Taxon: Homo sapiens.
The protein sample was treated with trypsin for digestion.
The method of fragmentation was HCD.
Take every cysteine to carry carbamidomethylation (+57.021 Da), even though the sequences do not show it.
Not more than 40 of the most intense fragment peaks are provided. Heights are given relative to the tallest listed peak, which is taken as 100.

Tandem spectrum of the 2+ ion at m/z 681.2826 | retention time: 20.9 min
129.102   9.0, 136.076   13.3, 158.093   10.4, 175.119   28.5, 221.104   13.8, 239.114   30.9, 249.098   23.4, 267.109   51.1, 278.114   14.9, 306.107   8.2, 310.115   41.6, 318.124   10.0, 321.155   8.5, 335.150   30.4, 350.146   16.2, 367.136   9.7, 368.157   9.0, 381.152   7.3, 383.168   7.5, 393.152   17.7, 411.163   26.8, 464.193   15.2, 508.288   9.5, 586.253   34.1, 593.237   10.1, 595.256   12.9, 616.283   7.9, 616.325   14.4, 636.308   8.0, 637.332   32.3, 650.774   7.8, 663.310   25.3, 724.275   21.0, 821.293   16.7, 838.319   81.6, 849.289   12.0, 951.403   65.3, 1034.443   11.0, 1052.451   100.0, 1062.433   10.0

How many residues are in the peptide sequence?
A total of 10 residues.

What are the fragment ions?
158.093 y1-NH3
175.119 y1
221.104 int. HT-H2O
239.114 int. HT
310.115 b2
318.124 y2-NH3
335.150 y2
383.168 a3
393.152 b3-H2O
411.163 b3
464.193 y3
586.253 y9-H2O(2+)
593.237 y4
595.256 y9(2+)
724.275 y5
821.293 y6-NH3
838.319 y6
951.403 y7
1034.443 y8-H2O
1052.451 y8

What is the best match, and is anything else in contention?
1. [Carbamyl]-EHTINMEECR	99%

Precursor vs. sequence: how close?
The m/z calculates to 681.2823, so the error is +0.5 ppm.

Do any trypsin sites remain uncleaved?
No missed sites.